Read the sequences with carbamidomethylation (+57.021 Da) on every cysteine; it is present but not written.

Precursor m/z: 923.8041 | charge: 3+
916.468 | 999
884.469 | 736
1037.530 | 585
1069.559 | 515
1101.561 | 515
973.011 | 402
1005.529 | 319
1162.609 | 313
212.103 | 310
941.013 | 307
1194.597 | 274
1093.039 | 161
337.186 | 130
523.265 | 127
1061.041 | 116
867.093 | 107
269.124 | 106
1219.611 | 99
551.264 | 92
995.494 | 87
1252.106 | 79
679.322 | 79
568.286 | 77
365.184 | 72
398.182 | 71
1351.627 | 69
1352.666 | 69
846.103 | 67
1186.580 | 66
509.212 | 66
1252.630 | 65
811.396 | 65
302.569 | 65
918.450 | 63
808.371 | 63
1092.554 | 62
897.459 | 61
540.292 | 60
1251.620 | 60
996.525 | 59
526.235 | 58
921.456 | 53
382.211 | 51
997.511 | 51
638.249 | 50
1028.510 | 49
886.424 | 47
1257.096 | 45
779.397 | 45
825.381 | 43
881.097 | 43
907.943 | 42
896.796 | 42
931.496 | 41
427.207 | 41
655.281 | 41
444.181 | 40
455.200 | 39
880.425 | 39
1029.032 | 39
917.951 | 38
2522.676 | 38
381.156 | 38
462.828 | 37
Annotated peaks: internal-PN at 212.103; internal-GPN at 269.124; b4-NH3 at 365.184; b4 at 382.211; internal-PNW at 398.182; internal-GPNW at 455.200; internal-PNWQ at 526.235; a5 at 540.292; b5-NH3 at 551.264; b5 at 568.286; internal-PNWQE at 655.281; b6-NH3 at 679.322; y13-CH4SO^2+ at 779.397; b7-NH3 at 808.371; y13^2+ at 811.396; b7 at 825.381; y7-H2O at 880.425; y15-CH4SO^2+ at 884.469; y15-NH3^2+ at 907.943; y15^2+ at 916.468; b8-NH3 at 921.456; y8-CH4SO at 931.496; y16-CH4SO^2+ at 941.013; y16^2+ at 973.011; y8 at 995.494; y17-CH4SO^2+ at 1005.529; y17^2+ at 1037.530; y18-CH4SO^2+ at 1069.559; y18-H2O^2+ at 1092.554; y18-NH3^2+ at 1093.039; y18^2+ at 1101.561; y19^2+ at 1194.597; y20^2+ at 1251.620
Suggested sequence: LGPNWQELPINRPVCPYM(ox)SLVNR
Chance of being right: 90%
Chemical formula: C123H193N35O34S2
Precursor mass error: +0.5 ppm
Matched intensity: 74%
Bonds covered: 8 of 22
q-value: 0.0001
Taxon: Aspergillus brasiliensis
Neutral mass: 2768.390 Da

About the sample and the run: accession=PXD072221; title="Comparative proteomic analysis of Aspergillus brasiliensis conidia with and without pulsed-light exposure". Sample organism: Aspergillus brasiliensis CBS 101740. Conditions of this sample: strain: CBS 101740; material: conidia; treatment: untreated control; dose: 0 J/cm2. The enzyme used for digestion was trypsin. Which instrument? Q Exactive HF.